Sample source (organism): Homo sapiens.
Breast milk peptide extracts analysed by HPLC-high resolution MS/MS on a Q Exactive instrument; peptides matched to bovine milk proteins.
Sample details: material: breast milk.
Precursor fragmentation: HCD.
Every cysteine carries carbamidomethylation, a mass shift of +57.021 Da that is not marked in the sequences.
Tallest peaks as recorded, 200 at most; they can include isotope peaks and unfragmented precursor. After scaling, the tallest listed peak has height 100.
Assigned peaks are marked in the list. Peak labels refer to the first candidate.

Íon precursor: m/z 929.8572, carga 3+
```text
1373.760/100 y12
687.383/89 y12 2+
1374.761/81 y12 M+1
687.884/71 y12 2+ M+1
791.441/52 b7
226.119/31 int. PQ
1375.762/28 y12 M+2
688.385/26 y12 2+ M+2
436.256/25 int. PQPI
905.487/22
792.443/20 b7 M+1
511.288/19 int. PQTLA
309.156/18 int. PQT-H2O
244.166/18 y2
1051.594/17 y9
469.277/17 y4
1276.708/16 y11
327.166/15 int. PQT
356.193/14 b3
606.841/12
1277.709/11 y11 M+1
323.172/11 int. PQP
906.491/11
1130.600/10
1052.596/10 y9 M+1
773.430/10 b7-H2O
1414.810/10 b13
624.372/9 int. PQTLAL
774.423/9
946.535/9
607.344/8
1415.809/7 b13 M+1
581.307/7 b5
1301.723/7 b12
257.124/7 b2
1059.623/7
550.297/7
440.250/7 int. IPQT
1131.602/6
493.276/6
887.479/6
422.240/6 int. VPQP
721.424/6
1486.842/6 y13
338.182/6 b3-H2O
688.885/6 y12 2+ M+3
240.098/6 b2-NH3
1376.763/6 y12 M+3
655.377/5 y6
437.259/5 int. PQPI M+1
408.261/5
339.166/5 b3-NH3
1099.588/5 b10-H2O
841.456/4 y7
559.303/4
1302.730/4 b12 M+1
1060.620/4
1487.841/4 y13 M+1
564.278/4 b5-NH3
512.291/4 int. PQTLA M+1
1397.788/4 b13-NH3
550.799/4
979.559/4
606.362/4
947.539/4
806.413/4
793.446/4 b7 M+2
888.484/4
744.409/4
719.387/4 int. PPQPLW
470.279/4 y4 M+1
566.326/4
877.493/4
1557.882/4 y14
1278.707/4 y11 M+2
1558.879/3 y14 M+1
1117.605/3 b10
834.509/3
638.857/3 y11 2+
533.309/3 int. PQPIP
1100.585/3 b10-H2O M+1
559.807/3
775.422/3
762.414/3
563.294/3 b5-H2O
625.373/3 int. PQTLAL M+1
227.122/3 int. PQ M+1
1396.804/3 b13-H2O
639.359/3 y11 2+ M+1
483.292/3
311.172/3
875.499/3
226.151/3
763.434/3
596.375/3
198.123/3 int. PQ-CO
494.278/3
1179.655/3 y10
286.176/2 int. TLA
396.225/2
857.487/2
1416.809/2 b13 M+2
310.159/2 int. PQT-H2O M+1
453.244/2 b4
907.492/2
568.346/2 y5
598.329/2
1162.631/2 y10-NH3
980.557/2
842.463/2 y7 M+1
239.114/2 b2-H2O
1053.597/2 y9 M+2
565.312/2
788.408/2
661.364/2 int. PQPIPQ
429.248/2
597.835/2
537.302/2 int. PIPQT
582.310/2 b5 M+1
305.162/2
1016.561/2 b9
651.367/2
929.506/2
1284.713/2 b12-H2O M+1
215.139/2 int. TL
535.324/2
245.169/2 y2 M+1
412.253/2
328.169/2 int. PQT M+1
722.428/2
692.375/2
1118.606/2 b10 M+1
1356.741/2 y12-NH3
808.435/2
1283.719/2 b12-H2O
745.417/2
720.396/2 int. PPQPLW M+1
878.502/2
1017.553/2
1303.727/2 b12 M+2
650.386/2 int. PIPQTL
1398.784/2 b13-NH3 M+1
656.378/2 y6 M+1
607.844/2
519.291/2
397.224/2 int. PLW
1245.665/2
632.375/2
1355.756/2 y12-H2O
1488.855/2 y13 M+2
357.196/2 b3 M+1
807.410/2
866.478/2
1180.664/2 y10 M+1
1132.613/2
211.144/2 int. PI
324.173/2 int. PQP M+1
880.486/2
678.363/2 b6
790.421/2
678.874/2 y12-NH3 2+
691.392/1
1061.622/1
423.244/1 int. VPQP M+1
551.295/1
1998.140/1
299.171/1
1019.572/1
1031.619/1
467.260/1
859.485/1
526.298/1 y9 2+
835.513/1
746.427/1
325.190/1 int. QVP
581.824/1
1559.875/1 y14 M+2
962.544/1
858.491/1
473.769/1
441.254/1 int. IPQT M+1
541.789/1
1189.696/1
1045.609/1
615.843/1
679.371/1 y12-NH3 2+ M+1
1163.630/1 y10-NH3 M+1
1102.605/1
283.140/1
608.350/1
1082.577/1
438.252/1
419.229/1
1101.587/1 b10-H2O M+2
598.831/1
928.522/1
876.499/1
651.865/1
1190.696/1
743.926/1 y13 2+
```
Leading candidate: QQVPQPIPQTLALPPQPLWSVPQPK
Estimated confidence: confident
Close rivals: -
Modified residues: none | Bonds covered: 19 of 24 | Source protein: Beta-casein (CSN2, P05814) | Species: Homo sapiens